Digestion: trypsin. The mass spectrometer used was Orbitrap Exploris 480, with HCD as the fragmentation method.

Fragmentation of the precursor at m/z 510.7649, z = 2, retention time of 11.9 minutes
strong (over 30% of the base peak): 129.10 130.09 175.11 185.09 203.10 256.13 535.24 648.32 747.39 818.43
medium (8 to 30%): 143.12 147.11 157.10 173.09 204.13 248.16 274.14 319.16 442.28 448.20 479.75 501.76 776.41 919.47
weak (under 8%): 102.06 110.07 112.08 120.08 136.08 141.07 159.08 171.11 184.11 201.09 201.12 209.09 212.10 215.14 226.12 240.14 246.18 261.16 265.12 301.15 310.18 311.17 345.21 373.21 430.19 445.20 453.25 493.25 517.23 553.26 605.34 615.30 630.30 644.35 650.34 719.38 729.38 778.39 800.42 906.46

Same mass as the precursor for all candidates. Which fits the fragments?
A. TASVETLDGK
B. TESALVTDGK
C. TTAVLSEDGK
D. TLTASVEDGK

C.

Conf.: 0.99
Assigned peaks: 102.06 is imm(E); 129.10 is y(1)-H2O; 130.09 is y(1)-NH3; 143.12 is internal AV-CO; 147.11 is y(1); 171.11 is internal AV; 173.09 is internal TA; 175.11 is a(2); 185.09 is b(2)-H2O; 201.12 is internal LS; 203.10 is b(2); 204.13 is y(2); 256.13 is b(3)-H2O; 274.14 is b(3); 301.15 is y(3)-H2O; 319.16 is y(3); 345.21 is a(4); 373.21 is b(4); 430.19 is y(4)-H2O; 448.20 is y(4); 501.76 is p-H2O++; 517.23 is y(5)-H2O; 535.24 is y(5); 648.32 is y(6); 729.38 is y(7)-H2O; 747.39 is y(7); 800.42 is y(8)-H2O; 818.43 is y(8); 919.47 is y(9)